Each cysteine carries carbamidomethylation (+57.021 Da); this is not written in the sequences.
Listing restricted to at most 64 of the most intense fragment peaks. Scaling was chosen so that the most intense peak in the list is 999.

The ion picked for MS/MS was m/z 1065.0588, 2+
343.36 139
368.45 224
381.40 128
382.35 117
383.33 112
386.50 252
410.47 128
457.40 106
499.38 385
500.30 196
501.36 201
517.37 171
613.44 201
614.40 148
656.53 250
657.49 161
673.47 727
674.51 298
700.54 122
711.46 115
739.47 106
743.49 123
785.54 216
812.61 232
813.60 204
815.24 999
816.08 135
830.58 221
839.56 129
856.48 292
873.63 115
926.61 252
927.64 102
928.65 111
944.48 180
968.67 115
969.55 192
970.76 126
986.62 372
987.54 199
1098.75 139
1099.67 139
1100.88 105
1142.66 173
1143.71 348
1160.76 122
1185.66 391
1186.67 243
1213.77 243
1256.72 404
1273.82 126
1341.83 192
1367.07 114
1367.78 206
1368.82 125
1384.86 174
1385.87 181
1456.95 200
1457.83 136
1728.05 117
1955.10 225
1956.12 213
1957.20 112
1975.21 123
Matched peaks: b4-18 = 368.45, y3-18 = 499.38, b5 = 501.36, y3 = 517.37, y5-17 = 656.53, y5 = 673.47, y5 isotope = 674.51, a7 = 700.54, b7-17 = 711.46, y6-17 = 785.54, y14^2 = 815.24, b8-17 = 839.56, b8 or y7-17 = 856.48, y7 = 873.63, y8-18 = 968.67, y8 = 986.62, y8 isotope = 987.54, b11 = 1143.71, y10-17 = 1185.66, y10-17 isotope = 1186.67, b12 = 1256.72, y11 = 1273.82, b14 = 1456.95, b14 isotope = 1457.83, b18 = 1955.10, b18 isotope = 1956.12
Interpretation: TGKVDNIQASELAEGVWRR [99%]
PTMs: none; Formula: C91H149N29O30; Calculated monoisotopic mass: 2128.1025 Da; Precursor mass error: +0.3 ppm; Protein: FACT complex subunit SSRP1 (SSRP1, Q04678); Residues: 37-55; Species: Gallus gallus; Residues the ladder does not order: T1-D5, N6-Q8, A9-E11, A13-E14, G15-V16, W17-R18

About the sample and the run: Sample species: Gallus gallus. Enzyme: trypsin. The measurements were made on LTQ Orbitrap Velos. Fragment m/z values are accurate only to about 0.5.